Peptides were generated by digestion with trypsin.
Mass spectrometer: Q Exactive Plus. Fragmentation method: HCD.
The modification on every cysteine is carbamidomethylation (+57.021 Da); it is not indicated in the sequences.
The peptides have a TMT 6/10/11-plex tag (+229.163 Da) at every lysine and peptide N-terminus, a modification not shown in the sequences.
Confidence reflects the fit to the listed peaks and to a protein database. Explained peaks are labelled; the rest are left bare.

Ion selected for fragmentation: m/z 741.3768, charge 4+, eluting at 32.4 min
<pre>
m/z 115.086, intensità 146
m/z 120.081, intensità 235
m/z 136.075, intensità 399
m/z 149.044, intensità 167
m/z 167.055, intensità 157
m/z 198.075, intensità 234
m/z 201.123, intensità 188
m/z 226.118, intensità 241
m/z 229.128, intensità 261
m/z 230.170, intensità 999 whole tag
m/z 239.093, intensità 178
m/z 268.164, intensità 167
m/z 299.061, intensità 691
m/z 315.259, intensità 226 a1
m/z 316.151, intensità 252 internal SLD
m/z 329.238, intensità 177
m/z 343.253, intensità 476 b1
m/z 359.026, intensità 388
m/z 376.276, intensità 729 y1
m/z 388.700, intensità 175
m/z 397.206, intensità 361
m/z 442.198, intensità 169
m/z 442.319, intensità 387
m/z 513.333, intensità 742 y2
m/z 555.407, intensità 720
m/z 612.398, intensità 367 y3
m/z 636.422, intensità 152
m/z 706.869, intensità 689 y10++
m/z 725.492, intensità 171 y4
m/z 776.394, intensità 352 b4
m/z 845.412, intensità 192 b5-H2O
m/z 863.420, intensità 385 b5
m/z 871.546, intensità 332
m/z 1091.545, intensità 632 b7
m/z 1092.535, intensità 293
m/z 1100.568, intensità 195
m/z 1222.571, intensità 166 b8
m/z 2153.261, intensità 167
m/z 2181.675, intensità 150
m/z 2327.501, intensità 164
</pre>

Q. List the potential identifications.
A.
- ICSWSLDMLSQPQDSMELVHK (confidence 0.99)

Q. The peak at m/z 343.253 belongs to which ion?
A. You are looking at b1 at m/z 343.253, which corresponds to the first residue (I), charge 1+.

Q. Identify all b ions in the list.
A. b1, b4, b5, b7 and b8.

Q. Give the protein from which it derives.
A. Cytoplasmic dynein 1 intermediate chain 2 (DYNC1I2, A0A8V0ZRT5), residues 416 to 436 (other genes whose proteins hold it: 1).